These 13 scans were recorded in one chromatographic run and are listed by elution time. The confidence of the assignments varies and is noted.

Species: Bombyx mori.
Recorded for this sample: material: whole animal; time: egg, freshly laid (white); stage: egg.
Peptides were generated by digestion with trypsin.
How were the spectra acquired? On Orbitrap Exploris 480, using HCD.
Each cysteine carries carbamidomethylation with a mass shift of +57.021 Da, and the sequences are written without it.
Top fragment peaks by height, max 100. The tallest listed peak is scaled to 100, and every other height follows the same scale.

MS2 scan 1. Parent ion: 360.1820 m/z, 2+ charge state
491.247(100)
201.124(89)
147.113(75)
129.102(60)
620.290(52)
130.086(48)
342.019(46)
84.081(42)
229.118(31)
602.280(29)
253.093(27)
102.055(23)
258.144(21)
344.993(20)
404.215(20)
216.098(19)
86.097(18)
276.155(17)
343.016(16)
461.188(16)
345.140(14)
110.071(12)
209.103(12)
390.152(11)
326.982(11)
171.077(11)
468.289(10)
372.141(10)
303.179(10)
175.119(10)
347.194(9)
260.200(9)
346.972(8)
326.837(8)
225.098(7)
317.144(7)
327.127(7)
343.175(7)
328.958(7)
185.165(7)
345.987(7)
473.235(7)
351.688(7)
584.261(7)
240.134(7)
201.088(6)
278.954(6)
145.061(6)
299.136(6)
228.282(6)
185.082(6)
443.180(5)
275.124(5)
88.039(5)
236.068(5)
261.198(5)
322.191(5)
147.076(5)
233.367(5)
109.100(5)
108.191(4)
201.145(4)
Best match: VESGAEK (98%)
Theoretical neutral mass: 718.3497 Da | Error: -0.4 ppm | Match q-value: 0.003 | Stretches of unproven order: none
Fragment ions: 491.247 [y_5], 201.124 [a_2], 147.113 [y_1], 129.102 [y_1-H2O], 620.290 [y_6], 130.086 [y_1-NH3], 84.081 [imm(K-NH3)], 229.118 [b_2], 602.280 [y_6-H2O], 102.055 [imm(E)], 258.144 [y_2-H2O], 404.215 [y_4], 216.098 [SGA internal], 276.155 [y_2], 345.140 [ESGA internal], 347.194 [y_3], 473.235 [y_5-H2O], 201.088 [AE internal], 145.061 [SG internal]

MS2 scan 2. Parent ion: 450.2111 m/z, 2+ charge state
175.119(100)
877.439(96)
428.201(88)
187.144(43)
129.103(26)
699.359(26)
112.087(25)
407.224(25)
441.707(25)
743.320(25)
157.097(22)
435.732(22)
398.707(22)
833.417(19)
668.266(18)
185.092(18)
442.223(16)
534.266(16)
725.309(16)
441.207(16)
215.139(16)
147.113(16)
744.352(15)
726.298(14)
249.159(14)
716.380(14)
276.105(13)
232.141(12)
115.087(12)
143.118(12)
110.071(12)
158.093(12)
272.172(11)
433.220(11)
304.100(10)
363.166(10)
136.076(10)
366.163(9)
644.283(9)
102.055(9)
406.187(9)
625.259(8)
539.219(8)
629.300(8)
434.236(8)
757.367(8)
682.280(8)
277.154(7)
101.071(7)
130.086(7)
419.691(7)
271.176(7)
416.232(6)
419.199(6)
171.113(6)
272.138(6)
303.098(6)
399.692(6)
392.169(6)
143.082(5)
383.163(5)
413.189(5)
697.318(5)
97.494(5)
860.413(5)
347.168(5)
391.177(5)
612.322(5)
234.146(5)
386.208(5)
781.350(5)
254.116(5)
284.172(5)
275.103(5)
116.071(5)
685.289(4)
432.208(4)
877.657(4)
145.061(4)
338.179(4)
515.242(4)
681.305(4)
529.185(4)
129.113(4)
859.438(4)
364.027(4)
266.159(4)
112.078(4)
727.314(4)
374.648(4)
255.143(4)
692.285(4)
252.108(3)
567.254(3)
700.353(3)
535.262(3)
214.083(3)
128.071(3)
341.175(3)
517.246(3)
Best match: unknown

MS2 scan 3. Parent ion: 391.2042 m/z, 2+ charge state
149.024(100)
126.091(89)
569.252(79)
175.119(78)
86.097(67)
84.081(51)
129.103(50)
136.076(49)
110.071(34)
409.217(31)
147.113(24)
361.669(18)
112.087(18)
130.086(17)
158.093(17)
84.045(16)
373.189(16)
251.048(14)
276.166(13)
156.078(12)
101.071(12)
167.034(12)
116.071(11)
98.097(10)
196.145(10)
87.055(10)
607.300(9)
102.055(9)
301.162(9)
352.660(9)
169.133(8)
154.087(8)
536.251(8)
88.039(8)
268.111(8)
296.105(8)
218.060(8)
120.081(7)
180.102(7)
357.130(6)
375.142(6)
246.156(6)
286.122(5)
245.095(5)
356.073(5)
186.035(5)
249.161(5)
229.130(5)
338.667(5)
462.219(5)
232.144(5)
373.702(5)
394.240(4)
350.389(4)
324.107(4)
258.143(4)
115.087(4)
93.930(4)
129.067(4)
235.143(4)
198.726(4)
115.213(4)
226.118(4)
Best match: no peptide assigned

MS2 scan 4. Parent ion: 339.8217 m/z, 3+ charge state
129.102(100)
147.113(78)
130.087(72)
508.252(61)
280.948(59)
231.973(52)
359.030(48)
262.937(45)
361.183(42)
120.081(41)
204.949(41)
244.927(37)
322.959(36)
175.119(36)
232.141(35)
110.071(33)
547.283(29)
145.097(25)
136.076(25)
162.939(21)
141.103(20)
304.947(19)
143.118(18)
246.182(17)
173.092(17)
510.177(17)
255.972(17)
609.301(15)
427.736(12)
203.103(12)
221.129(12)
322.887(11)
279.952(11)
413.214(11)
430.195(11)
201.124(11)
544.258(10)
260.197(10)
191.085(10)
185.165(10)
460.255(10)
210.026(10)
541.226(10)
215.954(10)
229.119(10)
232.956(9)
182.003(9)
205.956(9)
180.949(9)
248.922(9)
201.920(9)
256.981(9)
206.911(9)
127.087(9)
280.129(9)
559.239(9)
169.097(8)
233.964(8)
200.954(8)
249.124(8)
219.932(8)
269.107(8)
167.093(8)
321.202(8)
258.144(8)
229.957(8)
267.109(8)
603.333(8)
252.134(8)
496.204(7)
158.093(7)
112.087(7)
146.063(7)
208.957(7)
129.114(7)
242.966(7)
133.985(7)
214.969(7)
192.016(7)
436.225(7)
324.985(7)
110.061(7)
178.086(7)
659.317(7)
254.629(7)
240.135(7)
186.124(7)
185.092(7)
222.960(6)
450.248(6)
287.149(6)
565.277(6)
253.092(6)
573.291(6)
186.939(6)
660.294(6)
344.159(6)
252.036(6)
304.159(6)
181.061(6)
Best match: VENMMHEK (45%)
Fragment ions: 129.102 [y_1-H2O], 147.113 [y_1], 130.087 [y_1-NH3], 110.071 [imm(H)], 413.214 [y_3], 201.124 [a_2], 544.258 [y_4], 229.119 [b_2], 258.144 [y_2-H2O]

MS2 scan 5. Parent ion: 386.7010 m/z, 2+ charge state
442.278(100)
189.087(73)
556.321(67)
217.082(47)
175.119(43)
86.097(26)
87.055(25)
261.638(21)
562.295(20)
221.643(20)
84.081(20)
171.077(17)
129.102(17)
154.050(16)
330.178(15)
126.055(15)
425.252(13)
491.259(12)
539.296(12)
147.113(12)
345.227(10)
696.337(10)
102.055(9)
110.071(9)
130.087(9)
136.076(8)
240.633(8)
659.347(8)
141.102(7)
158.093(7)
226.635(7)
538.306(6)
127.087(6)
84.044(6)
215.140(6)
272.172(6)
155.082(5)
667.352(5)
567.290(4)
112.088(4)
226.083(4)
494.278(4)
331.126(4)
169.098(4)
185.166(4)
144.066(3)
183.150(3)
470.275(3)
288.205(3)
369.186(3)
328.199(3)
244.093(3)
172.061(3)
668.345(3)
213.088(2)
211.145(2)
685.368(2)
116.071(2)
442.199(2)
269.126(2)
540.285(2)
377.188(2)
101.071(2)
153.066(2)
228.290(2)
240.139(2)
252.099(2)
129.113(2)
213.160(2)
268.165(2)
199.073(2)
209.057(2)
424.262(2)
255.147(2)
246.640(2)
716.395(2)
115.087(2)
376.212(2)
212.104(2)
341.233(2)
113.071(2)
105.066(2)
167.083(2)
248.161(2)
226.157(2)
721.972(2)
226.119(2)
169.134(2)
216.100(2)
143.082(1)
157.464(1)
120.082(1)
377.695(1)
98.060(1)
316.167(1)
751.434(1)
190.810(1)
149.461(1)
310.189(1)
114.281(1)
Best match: SENPGLR (95%)
Theoretical neutral mass: 771.3875 Da | Error: -0.1 ppm | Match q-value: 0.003 | Protein's organism: Bombyx mori | Stretches of unproven order: none
Fragment ions: 442.278 [y_4], 189.087 [a_2], 556.321 [y_5], 217.082 [b_2], 175.119 [y_1], 86.097 [imm(L/I)], 87.055 [imm(N)], 221.643 [y_4^2], 425.252 [y_4-NH3], 539.296 [y_5-NH3], 345.227 [y_3], 102.055 [imm(E)], 158.093 [y_1-NH3], 127.087 [PG-CO internal], 84.044 [imm(E-H2O)], 155.082 [PG internal], 667.352 [y_6-H2O], 112.088 [imm(R-NH3)], 226.083 [EN-H2O internal], 331.126 [b_3], 288.205 [y_2], 328.199 [y_3-NH3], 244.093 [EN internal], 668.345 [y_6-NH3], 685.368 [y_6], 269.126 [NPG internal], 129.113 [imm(R)], 268.165 [PGL internal], 199.073 [b_2-H2O], 212.104 [NP internal], 216.100 [EN-CO internal], 377.695 [prec-H2O^2]

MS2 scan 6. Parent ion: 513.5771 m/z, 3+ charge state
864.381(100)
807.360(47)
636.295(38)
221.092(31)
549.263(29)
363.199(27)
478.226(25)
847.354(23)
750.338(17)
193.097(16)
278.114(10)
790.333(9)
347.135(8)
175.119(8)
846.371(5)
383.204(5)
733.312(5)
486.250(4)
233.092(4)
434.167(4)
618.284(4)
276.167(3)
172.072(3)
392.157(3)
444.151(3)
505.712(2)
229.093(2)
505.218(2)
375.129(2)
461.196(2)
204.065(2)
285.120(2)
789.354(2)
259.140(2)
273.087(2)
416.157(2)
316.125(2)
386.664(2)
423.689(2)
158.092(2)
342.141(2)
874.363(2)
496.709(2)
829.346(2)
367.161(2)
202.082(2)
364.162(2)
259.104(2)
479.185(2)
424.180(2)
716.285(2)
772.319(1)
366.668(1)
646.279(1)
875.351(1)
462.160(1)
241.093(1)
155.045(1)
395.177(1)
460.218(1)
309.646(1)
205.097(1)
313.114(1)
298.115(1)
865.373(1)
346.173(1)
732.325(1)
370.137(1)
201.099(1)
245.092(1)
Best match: no reliable match

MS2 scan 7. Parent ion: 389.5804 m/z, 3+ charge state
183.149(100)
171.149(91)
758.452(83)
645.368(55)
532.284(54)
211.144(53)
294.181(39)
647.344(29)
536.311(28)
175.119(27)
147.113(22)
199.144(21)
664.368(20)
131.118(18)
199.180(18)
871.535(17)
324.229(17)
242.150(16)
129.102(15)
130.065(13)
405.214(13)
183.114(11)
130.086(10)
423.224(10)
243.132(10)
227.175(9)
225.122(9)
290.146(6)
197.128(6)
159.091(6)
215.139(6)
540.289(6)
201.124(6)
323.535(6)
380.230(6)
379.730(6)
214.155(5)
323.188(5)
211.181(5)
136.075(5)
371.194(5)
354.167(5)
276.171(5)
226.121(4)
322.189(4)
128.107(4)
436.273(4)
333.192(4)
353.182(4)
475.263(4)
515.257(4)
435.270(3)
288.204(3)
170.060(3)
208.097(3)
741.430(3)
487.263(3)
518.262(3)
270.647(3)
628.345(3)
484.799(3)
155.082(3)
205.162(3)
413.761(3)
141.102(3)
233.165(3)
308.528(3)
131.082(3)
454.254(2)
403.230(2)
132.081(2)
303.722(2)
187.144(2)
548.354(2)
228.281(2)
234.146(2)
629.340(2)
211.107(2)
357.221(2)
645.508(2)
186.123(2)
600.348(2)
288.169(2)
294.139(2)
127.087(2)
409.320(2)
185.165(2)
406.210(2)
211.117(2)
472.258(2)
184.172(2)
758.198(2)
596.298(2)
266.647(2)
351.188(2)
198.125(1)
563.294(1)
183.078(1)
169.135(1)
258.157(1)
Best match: PVLVLNKIDR (40%); else VVPITKTGPVR (25%)
More than one peptide fits the precursor and some of the fragments.
Fragment ions (first sequence): 758.452 [y_6], 645.368 [y_5], 175.119 [y_1], 290.146 [y_2], 197.128 [b_2], 379.730 [y_6^2], 323.188 [y_5^2], 741.430 [y_6-NH3], 628.345 [y_5-NH3], 403.230 [y_3], 169.135 [a_2]

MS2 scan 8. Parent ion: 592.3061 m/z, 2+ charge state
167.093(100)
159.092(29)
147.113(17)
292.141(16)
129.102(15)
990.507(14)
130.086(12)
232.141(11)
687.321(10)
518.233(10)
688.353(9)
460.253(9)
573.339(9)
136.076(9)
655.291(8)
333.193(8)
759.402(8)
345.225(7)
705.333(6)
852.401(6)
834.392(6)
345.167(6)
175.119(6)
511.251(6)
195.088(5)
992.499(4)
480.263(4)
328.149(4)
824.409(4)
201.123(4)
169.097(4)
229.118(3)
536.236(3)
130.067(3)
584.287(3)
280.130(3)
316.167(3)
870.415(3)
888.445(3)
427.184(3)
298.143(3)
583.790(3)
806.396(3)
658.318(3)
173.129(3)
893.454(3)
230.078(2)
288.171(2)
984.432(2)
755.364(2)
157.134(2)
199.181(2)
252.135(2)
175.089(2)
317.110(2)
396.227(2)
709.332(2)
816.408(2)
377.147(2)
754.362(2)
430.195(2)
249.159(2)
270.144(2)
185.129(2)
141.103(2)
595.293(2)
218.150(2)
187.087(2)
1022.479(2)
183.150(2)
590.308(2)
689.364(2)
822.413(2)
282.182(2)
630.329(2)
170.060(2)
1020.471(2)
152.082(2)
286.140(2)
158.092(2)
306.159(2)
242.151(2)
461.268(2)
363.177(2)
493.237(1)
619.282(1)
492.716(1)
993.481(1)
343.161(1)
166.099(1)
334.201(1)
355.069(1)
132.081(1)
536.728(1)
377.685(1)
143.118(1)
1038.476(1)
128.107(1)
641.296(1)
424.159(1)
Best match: unidentified

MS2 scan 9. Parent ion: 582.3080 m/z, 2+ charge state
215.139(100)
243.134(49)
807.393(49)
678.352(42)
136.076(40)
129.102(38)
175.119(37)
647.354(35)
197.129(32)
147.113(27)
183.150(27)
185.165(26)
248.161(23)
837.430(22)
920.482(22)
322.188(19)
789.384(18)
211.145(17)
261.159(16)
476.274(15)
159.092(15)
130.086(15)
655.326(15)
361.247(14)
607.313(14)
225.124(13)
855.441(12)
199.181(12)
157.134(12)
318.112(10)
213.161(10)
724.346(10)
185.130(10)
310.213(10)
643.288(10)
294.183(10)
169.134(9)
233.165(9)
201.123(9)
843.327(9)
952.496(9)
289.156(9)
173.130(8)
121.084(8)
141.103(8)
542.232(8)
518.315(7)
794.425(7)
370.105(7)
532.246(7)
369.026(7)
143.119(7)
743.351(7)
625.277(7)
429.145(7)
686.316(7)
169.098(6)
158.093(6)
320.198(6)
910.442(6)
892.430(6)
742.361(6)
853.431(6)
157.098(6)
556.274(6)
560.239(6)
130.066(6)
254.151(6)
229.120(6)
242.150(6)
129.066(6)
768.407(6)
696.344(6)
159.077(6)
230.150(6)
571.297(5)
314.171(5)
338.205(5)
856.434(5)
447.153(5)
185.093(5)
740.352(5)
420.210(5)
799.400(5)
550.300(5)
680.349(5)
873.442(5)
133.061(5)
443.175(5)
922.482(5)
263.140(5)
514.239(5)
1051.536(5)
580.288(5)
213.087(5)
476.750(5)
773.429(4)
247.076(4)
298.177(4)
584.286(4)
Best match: no reliable match

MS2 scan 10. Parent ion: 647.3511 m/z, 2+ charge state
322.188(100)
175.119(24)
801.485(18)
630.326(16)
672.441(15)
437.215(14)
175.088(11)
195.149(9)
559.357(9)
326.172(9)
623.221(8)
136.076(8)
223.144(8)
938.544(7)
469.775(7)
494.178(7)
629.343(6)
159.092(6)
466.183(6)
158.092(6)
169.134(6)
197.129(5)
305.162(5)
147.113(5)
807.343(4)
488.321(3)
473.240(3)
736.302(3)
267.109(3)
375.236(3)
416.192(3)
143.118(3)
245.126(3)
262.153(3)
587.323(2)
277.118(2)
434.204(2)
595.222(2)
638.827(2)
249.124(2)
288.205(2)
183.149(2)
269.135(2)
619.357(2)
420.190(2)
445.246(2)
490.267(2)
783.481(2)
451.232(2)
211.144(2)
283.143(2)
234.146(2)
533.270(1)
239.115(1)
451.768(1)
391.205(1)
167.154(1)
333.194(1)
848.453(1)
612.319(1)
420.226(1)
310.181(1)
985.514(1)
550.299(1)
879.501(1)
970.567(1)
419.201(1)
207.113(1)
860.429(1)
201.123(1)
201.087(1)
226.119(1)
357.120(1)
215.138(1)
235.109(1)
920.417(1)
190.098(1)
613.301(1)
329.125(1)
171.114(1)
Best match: no confident match

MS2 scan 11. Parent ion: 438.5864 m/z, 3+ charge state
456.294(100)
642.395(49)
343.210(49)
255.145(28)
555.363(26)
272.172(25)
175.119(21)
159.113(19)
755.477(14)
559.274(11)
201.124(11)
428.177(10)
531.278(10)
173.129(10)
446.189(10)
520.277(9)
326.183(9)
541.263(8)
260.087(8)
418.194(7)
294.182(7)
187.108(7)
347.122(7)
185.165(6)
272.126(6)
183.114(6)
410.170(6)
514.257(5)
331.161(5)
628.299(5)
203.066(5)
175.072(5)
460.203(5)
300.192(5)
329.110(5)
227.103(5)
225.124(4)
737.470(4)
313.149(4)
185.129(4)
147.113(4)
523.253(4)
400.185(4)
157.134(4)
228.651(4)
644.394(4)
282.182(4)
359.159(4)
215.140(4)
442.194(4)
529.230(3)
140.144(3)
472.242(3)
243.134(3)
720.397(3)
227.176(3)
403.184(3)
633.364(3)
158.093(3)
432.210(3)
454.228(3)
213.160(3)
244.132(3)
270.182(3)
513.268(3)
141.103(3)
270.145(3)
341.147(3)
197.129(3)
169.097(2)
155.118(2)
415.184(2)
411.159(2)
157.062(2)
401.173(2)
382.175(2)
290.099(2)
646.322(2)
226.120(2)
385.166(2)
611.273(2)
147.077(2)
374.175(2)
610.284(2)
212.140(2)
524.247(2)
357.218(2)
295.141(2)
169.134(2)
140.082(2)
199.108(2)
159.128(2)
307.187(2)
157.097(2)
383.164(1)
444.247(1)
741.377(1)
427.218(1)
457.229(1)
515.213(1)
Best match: LSSDGVLSVIAPR (99%)
Theoretical neutral mass: 1312.7351 Da | Error: +1.8 ppm | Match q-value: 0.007 | Protein's organism: Bombyx mori | Stretches of unproven order: L1-S2, S3-D4
Fragment ions: 456.294 [y_4], 642.395 [y_6], 343.210 [y_3], 255.145 [y_2-NH3], 555.363 [y_5], 272.172 [y_2], 175.119 [y_1], 159.113 [SV-CO internal], 755.477 [y_7], 559.274 [b_6], 201.124 [b_2], 531.278 [a_6], 173.129 [a_2], 326.183 [y_3-NH3], 541.263 [b_6-H2O], 260.087 [SDG internal], 187.108 [SV internal], 347.122 [SSDG internal], 185.165 [VL-CO internal], 272.126 [DGV internal], 183.114 [b_2-H2O], 203.066 [SD internal], 175.072 [SS internal], 460.203 [b_5], 300.192 [VLS internal], 737.470 [y_7-H2O], 185.129 [IA internal], 157.134 [IA-CO internal], 228.651 [y_4^2], 282.182 [IAP internal], 359.159 [SDGV internal], 442.194 [b_5-H2O], 403.184 [b_4], 158.093 [y_1-NH3], 432.210 [a_5], 213.160 [VL internal], 270.182 [GVL internal], 141.103 [AP-CO internal], 270.145 [b_3-H2O], 169.097 [AP internal], 157.062 [SS-H2O internal], 290.099 [SSD internal], 147.077 [SS-CO internal], 157.097 [GV internal], 741.377 [b_8-H2O]

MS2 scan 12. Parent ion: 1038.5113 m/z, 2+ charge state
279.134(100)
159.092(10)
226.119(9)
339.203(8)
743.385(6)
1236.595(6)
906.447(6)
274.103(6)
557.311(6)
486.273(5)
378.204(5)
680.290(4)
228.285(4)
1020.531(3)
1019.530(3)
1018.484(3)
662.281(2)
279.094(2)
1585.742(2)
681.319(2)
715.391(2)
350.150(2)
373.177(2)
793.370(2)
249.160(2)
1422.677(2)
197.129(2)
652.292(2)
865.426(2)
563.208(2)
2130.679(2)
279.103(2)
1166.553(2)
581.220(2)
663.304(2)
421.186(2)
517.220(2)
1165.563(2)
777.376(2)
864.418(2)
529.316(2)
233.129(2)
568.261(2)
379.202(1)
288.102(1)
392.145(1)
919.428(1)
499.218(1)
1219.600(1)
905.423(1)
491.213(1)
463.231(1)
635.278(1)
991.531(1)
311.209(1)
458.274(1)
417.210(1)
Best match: unidentified

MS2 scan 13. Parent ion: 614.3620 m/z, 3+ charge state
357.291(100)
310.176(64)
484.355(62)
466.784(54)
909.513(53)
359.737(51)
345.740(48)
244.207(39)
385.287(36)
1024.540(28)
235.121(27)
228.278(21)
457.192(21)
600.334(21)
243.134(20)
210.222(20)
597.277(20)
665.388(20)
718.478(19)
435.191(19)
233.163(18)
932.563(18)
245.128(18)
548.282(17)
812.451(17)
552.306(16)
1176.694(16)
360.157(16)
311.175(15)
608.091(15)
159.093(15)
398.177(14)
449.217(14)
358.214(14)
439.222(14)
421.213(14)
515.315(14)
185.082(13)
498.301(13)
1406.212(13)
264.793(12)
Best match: unidentified